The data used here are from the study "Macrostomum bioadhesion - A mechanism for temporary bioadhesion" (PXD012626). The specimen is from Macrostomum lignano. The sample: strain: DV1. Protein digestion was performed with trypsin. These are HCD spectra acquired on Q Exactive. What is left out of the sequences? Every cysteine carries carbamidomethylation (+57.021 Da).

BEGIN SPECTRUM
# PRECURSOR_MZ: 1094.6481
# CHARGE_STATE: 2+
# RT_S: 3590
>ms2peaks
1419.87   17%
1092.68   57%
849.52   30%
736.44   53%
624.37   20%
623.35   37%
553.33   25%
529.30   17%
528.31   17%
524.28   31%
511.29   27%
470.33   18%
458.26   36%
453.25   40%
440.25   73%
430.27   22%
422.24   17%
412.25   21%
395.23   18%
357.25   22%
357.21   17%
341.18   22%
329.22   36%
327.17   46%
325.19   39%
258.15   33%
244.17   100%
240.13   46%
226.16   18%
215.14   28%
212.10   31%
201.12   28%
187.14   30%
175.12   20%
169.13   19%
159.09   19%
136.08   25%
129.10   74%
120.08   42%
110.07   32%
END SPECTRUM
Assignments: 244.17: y2, 357.25: y3, 470.33: y4, 1092.68: y10, 201.12: b2, 258.15: b3, 357.21: b4, 458.26: b5, 129.10: y1-H2O, 226.16: y2-H2O, 240.13: b3-H2O, 440.25: b5-H2O, 553.33: b6-H2O, 624.37: b7-H2O, 329.22: a4, 430.27: a5, 325.19: int LPN, 412.25: int IQAV, 453.25: int PNIQ, 524.28: int PNIQA, 623.35: int PNIQAV
Suggested sequence: LSGVTIAQGGVLPNIQAVLLPK (good)
Modified residues: none | Molecular formula: C100H174N26O28 | Error: -8.0 ppm | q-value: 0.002